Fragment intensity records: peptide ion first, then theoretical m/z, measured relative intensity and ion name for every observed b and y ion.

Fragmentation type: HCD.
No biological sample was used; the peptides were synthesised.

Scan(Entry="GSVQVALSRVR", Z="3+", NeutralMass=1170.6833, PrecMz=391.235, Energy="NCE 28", ms2=[(145.0608, 5, "b2+"), (175.1190, 4, "y1+"), (244.1292, 1, "b3+"), (259.1639, 1, "y4++"), (274.1874, 1, "y2+"), (315.7059, 3, "y5++"), (351.2245, 17, "y6++"), (372.1878, 1, "b4+"), (400.7587, 50, "y7++"), (430.2885, 1, "y3+"), (464.7880, 100, "y8++"), (471.2562, 1, "b5+"), (514.3222, 36, "y9++"), (517.3205, 1, "y4+"), (557.8382, 1, "y10++"), (630.4045, 1, "y5+"), (655.3774, 1, "b7+"), (701.4417, 3, "y6+"), (800.5101, 1, "y7+")])

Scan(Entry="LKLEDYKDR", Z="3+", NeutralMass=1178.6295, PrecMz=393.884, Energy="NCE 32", ms2=[(175.1190, 81, "y1+"), (209.6241, 4, "y3++"), (242.1863, 20, "b2+"), (290.1459, 63, "y2+"), (291.1557, 100, "y4++"), (348.6692, 17, "y5++"), (355.2704, 6, "b3+"), (413.1905, 20, "y6++"), (418.2408, 78, "y3+"), (469.7325, 39, "y7++"), (484.3130, 2, "b4+"), (533.7800, 33, "y8++"), (581.3042, 64, "y4+"), (599.3399, 8, "b5+"), (696.3311, 74, "y5+"), (825.3737, 63, "y6+"), (938.4578, 31, "y7+")])

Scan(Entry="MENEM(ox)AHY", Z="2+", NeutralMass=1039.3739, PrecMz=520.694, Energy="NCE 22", ms2=[(182.0812, 3, "y1+"), (261.0904, 59, "b2+"), (319.1401, 5, "y2+"), (375.1333, 6, "b3+"), (390.1772, 6, "y3+"), (390.6527, 6, "y6++"), (430.1573, 12, "b7++"), (455.1740, 6, "y7++"), (504.1759, 4, "b4+"), (537.2126, 9, "y4+"), (651.2113, 2, "b5+"), (666.2552, 11, "y5+"), (722.2484, 2, "b6+"), (780.2981, 100, "y6+"), (859.3073, 2, "b7+"), (909.3407, 39, "y7+")])

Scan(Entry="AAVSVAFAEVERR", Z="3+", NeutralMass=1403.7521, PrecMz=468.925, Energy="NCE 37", ms2=[(143.0815, 32, "b2+"), (175.1190, 80, "y1+"), (242.1499, 7, "b3+"), (280.1692, 8, "y4++"), (329.1819, 3, "b4+"), (331.2201, 11, "y2+"), (344.6905, 3, "y5++"), (380.2090, 9, "y6++"), (453.7432, 23, "y7++"), (489.2618, 48, "y8++"), (538.7960, 37, "y9++"), (559.3311, 7, "y4+"), (582.3120, 100, "y10++"), (631.8462, 41, "y11++"), (667.3647, 9, "y12++"), (688.3737, 10, "y5+"), (717.3930, 5, "b8+"), (759.4108, 11, "y6+"), (846.4356, 5, "b9+"), (906.4792, 5, "y7+"), (977.5163, 9, "y8+")])

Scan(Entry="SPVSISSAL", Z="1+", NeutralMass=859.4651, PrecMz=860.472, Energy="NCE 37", ms2=[(132.1019, 4, "y1+"), (185.0921, 76, "b2+"), (203.1390, 10, "y2+"), (284.1605, 100, "b3+"), (290.1711, 3, "y3+"), (371.1925, 78, "b4+"), (484.2766, 9, "b5+"), (571.3086, 4, "b6+")])

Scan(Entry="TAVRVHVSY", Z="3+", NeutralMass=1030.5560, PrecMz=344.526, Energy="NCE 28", ms2=[(173.0921, 21, "b2+"), (182.0812, 98, "y1+"), (269.1132, 85, "y2+"), (272.1605, 1, "b3+"), (332.6981, 89, "b6++"), (368.1816, 4, "y3+"), (380.7086, 2, "y6++"), (382.2323, 18, "b7++"), (425.7483, 35, "b8++"), (428.2616, 9, "b4+"), (430.2429, 27, "y7++"), (465.7614, 52, "y8++"), (505.2405, 2, "y4+"), (527.3300, 20, "b5+"), (604.3090, 1, "y5+"), (664.3889, 100, "b6+"), (760.4100, 4, "y6+")])

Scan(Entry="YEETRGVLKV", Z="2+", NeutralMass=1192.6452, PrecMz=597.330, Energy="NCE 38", ms2=[(118.0863, 8, "y1+"), (246.1812, 57, "y2+"), (293.1132, 32, "b2+"), (359.2653, 7, "y3+"), (368.6667, 3, "b6++"), (418.2009, 3, "b7++"), (422.1558, 5, "b3+"), (451.2769, 2, "y8++"), (515.7982, 2, "y9++"), (523.2035, 3, "b4+"), (538.7904, 2, "b9++"), (671.4563, 3, "y6+"), (679.3046, 15, "b5+"), (736.3260, 32, "b6+"), (772.5040, 24, "y7+"), (835.3945, 100, "b7+"), (901.5466, 54, "y8+"), (948.4785, 95, "b8+"), (1030.5891, 41, "y9+"), (1076.5735, 18, "b9+")])

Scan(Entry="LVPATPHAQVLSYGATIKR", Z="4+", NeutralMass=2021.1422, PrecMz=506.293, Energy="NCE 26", ms2=[(175.1190, 2, "y1+"), (213.1598, 23, "b2+"), (259.1765, 3, "y4++"), (294.6950, 1, "y5++"), (303.2139, 1, "y2+"), (323.2057, 4, "y6++"), (404.7374, 6, "y7++"), (416.2980, 2, "y3+"), (448.2534, 6, "y8++"), (458.2560, 4, "b9++"), (481.9404, 4, "y13+++"), (504.7955, 6, "y9++"), (514.2913, 11, "y14+++"), (517.3456, 6, "y4+"), (547.9739, 13, "y15+++"), (554.3297, 5, "y10++"), (571.6530, 6, "y16+++"), (588.3828, 3, "y5+"), (604.0038, 100, "y17+++"), (618.3589, 3, "y11++"), (645.4042, 14, "y6+"), (653.8775, 5, "y12++"), (722.4070, 5, "y13++"), (770.9333, 20, "y14++"), (808.4676, 6, "y7+"), (821.4572, 7, "y15++"), (856.9758, 4, "y16++"), (895.4996, 14, "y8+"), (915.5047, 1, "b9+"), (1008.5837, 5, "y9+"), (1107.6521, 1, "y10+")])

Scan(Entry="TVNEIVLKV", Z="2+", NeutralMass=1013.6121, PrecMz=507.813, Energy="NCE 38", ms2=[(118.0863, 7, "y1+"), (201.1234, 66, "b2+"), (246.1812, 100, "y2+"), (315.1663, 15, "b3+"), (359.2653, 54, "y3+"), (444.2089, 20, "b4+"), (458.3337, 33, "y4+"), (557.2930, 5, "b5+"), (571.4178, 16, "y5+"), (656.3614, 1, "b6+"), (700.4603, 7, "y6+"), (814.5033, 32, "y7+"), (913.5717, 3, "y8+")])

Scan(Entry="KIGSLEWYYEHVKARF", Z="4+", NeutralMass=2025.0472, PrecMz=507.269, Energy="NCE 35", ms2=[(166.0863, 8, "y1+"), (242.1863, 4, "b2+"), (253.1538, 1, "y6+++"), (261.1634, 1, "y4++"), (299.2078, 3, "b3+"), (310.6976, 2, "y5++"), (314.6869, 1, "b6++"), (322.1874, 4, "y2+"), (350.5224, 2, "y8+++"), (379.2270, 61, "y6++"), (386.2398, 20, "b4+"), (393.2245, 19, "y3+"), (404.8769, 7, "y9+++"), (407.7265, 1, "b7++"), (443.7483, 31, "y7++"), (466.9033, 1, "y10+++"), (489.2582, 1, "b8++"), (499.3239, 38, "b5+"), (521.3195, 35, "y4+"), (525.2800, 100, "y8++"), (545.2839, 1, "b13+++"), (606.8116, 98, "y9++"), (620.3879, 23, "y5+"), (628.3665, 32, "b6+"), (699.8513, 34, "y10++"), (757.4468, 16, "y6+"), (764.3726, 3, "y11++"), (814.4457, 7, "b7+"), (886.4894, 10, "y7+"), (892.9414, 1, "y14++"), (977.5091, 1, "b8+"), (1049.5527, 7, "y8+"), (1212.6160, 1, "y9+")])

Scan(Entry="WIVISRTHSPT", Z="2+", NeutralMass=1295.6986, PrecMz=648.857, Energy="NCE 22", ms2=[(217.1183, 86, "y2+"), (300.1707, 63, "b2+"), (304.1503, 40, "y3+"), (399.2391, 42, "b3+"), (497.2851, 8, "b8++"), (499.2749, 61, "y9++"), (512.3231, 6, "b4+"), (540.8011, 59, "b9++"), (555.8170, 6, "y10++"), (589.3275, 17, "b10++"), (785.3900, 38, "y7+"), (898.4741, 62, "y8+"), (993.5629, 44, "b8+"), (997.5425, 100, "y9+"), (1080.5948, 76, "b9+")])